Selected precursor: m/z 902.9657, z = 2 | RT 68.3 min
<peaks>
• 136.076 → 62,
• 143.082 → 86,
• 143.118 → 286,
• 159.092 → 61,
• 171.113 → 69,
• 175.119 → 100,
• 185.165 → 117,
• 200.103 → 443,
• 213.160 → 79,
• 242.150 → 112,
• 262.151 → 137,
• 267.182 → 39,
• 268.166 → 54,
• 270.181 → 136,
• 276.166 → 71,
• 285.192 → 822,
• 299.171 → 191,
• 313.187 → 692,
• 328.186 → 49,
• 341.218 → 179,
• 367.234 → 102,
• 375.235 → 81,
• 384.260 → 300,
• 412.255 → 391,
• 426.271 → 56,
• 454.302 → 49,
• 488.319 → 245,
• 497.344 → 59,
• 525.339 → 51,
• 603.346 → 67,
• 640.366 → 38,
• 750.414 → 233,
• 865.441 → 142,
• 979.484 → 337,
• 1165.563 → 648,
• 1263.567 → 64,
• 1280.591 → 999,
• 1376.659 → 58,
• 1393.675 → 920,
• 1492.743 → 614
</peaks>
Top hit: AAGIVIDWNDFDLLSR (secure)
Mods: none
Precursor error: +0.7 ppm
Explained intensity: 93%
Bonds covered: 14 of 15
Protein: Phosphogluconate dehydratase (edd1, Q0KCF2)
Protein's organism: Cupriavidus necator
Peaks accounted for: y10 (1280.59); y11 (1393.68); a4 (285.19); b4 (313.19); y9 (1165.56); y12 (1492.74); b3 (200.10); b5 (412.26); y8 (979.48); a5 (384.26); internal-GI-CO (143.12); y4 (488.32); y6 (750.41); internal-AGIV (341.22); y7 (865.44); y2 (262.15); internal-GIV (270.18); internal-IV-CO (185.17); internal-AGI (242.15); y1 (175.12); b2 (143.08); y3 (375.24); internal-IV (213.16); internal-GI (171.11); y5 (603.35); y10-NH3 (1263.57); imm(W) (159.09); a6 (497.34); y11-NH3 (1376.66); b6 (525.34); internal-VID (328.19); b7 (640.37)

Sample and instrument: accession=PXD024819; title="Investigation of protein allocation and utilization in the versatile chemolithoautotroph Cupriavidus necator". The sample was obtained from Cupriavidus necator H16. Enzyme: trypsin. Run on Q Exactive HF, fragmented with HCD.